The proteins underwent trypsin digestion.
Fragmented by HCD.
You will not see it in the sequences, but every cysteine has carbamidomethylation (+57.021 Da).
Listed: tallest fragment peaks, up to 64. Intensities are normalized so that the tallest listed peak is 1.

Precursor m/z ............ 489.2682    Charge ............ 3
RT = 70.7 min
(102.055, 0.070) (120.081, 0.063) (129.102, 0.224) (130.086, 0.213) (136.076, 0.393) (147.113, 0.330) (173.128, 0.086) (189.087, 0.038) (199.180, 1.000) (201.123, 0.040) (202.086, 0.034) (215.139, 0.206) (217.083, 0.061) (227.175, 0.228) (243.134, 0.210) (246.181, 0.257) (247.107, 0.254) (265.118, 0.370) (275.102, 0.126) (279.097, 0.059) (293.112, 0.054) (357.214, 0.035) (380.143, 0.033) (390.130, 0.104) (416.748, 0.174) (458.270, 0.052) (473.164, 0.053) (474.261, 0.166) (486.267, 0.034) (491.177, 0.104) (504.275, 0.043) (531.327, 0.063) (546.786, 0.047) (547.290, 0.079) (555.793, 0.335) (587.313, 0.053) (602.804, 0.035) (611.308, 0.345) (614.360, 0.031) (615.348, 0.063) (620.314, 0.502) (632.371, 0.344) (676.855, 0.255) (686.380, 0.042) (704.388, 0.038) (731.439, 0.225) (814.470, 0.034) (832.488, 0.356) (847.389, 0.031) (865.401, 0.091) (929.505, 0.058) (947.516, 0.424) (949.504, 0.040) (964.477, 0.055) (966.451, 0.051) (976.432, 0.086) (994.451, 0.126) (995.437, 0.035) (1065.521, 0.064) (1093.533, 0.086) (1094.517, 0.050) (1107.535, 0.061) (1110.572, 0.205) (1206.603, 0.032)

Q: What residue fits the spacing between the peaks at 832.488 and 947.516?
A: Observed 115.028, residue mass 115.027, matched to aspartate (D).

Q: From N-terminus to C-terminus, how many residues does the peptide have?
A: Number of residues: 12.

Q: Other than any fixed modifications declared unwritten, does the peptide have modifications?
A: No, nothing to report.

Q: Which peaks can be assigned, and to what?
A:
147.113 y1
246.181 y2
531.327 y4
632.371 y5
731.439 y6
832.488 y7
416.748 y7^2+
947.516 y8
474.261 y8^2+
1110.572 y9
555.793 y9^2+
620.314 y10^2+
676.855 y11^2+
227.175 b2
129.102 y1-H2O
130.086 y1-NH3
357.214 y3-H2O
614.360 y5-H2O
615.348 y5-NH3
814.470 y7-H2O
929.505 y8-H2O
546.786 y9-H2O^2+
611.308 y10-H2O^2+
199.180 a2
173.128 internal TV-CO
189.087 internal DT-CO
201.123 internal TV
215.139 internal LE-CO
217.083 internal DT
243.134 internal LE
265.118 internal EY-CO
275.102 internal EY-H2O
279.097 internal YD
293.112 internal EY
380.143 internal YDT
458.270 internal TVTR
486.267 internal VTRE
102.055 imm. E
136.076 imm. Y

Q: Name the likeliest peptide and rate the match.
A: LLEYDTVTREVK, very high